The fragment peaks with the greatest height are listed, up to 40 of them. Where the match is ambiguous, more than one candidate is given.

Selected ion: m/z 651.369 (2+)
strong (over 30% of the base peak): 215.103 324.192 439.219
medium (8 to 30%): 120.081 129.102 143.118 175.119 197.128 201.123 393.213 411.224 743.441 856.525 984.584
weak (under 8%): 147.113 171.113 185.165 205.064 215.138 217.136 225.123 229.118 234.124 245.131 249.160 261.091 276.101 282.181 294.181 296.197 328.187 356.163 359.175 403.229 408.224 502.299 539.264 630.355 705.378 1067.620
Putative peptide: AVM[Oxidation]GALLQVLDR
Estimated confidence: strong, 90%
Elemental formula: C56H100N16O17S
Calculated monoisotopic mass: 1300.7173 Da
Bonds covered: 8 of 11
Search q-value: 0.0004
Termini: one end was not made by the enzyme
Order not fixed by the main ion series: A1-V2, G4-A5, L10-D11
Ions assigned:
- a2+, 143.118
- b2+, 171.113
- y1+, 175.119
- y3+, 403.229
- y4+, 502.299
- y5+, 630.355
- y6+, 743.441
- y7+, 856.525
- y9+, 984.584
- y10-CH4SO+, 1067.620

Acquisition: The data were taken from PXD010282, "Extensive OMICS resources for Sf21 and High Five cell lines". Organisms in this study: Spodoptera frugiperda and Trichoplusia ni. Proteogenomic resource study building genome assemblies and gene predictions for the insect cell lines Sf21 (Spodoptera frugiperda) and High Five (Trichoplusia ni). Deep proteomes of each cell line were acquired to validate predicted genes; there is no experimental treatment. The sample: strain: Sf21; material: cells; extract: tryptic peptides, high pH reversed-phase prefractionated; method: MaxQuant Andromeda peak list, HCD FTMS. The digestion used trypsin. Where isotope peaks gave a fragment's charge, it was converted to its singly charged m/z.